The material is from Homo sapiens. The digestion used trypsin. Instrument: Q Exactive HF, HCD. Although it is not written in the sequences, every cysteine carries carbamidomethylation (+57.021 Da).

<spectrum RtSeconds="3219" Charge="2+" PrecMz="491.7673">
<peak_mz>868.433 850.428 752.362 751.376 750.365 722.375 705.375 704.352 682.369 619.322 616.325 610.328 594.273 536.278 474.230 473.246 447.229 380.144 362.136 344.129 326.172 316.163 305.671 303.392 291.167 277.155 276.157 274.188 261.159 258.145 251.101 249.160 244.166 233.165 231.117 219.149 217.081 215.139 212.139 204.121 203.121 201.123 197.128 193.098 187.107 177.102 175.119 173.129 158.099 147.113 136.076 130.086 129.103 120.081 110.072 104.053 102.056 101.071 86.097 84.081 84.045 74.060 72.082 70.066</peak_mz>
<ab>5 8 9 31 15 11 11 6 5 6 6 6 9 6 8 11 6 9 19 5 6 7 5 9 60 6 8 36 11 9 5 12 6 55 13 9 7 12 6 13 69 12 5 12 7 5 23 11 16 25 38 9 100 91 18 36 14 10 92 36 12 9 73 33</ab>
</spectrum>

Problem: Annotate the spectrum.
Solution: 84.081 imm K-NH3; 86.097 imm L/I; 104.053 imm M; 120.081 imm F; 129.103 y1-H2O; 130.086 y1-NH3; 147.113 y1; 233.165 a2; 261.159 b2; 447.229 y3; 594.273 y4; 704.352 b5-H2O; 722.375 b5

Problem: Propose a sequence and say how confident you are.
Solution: IFKM(+15.99)WNK
Confidence: 0.98

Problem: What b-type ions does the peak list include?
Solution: b2 and b5.